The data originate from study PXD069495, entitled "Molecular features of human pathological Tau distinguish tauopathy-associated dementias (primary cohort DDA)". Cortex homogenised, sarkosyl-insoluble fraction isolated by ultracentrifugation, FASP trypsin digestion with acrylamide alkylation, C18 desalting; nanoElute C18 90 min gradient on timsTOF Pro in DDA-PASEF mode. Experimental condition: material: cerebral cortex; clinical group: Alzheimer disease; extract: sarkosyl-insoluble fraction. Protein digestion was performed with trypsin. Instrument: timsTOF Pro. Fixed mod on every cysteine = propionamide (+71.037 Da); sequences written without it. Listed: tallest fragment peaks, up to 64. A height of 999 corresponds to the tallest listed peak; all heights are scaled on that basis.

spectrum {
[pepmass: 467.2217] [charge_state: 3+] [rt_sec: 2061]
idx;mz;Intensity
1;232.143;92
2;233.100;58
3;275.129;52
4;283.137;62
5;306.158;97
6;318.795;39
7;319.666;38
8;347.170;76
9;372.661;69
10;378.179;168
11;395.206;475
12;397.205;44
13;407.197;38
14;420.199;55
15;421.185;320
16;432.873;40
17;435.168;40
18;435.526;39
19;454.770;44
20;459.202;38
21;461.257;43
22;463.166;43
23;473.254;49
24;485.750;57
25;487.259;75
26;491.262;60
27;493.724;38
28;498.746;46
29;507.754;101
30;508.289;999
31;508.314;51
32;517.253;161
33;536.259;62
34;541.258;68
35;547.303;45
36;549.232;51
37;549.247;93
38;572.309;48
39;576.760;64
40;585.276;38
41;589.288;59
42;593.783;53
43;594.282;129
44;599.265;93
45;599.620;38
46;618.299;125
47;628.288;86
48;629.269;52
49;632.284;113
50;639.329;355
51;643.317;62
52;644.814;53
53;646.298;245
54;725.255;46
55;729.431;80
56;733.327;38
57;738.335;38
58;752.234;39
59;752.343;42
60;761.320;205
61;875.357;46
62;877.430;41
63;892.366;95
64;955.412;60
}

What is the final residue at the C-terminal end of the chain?
Arginine (R)

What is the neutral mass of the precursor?
Using (m/z − 1.00728) × 3, the mass is 1398.643 Da.

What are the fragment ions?
232.14 y2
306.16 int PHA
378.18 y3-NH3
395.21 y3
420.20 int HAPN
421.19 b4
491.26 y4-NH3
508.29 y4
517.25 int PHAPN
585.28 y10-H2O 2+
594.28 y10 2+
632.28 b6
639.33 y5
646.30 int PHAPNE
733.33 a7
761.32 b7
892.37 b8

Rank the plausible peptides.
DPHAPNEMLYGR
ID confidence: very strong
Alternative assignments: n/a

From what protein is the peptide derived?
Glutathione S-transferase LANCL1 (LANCL1, O43813), residues 144 to 155.

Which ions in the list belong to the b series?
b4, b6, b7 and b8.